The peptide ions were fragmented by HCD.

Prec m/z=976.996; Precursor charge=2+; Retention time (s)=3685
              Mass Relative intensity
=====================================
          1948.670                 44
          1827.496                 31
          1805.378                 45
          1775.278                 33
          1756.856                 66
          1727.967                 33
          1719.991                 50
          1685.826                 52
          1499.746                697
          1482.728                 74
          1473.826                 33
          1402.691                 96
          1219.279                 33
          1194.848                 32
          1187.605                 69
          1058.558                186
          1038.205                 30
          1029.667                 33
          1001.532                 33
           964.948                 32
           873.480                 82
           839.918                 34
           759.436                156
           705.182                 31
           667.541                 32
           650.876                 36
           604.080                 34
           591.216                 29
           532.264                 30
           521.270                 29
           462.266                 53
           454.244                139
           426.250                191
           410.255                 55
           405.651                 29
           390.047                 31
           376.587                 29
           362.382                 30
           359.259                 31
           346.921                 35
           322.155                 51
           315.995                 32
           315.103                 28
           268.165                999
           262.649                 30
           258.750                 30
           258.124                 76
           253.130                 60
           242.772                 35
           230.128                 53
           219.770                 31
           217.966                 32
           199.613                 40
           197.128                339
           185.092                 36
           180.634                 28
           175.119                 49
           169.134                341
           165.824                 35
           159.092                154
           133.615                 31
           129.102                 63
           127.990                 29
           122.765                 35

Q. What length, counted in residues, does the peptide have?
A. 18 residues long.

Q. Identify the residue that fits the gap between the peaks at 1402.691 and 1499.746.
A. The spacing of 97.055 matches proline (P), whose residue mass is 97.053.

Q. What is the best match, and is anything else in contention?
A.
1) PVAWPSQEGQNPSLSSIR - 0.99

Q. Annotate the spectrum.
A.
b3	268.165
y14	1499.746
a2	169.134
b2	197.128
a4	426.250
y10	1058.558
y7	759.436
W immonium	159.092
b4	454.244
y13	1402.691
y8	873.480
int. AW	258.124
y14-NH3	1482.728
y11	1187.605
y16	1756.856
y4	462.266
int. AW-CO	230.128
y15	1685.826
y1	175.119
int. PS	185.092
y9	1001.532
y10-NH3 2+	521.270

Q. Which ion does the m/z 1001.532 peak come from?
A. It is y9 at m/z 1001.532: the last 9 residues (QNPSLSSIR), charge 1+.

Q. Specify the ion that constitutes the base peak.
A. Assignment for m/z 268.165: b3, i.e. the first 3 residues (PVA), charge 1+.

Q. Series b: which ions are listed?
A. b2, b3 and b4.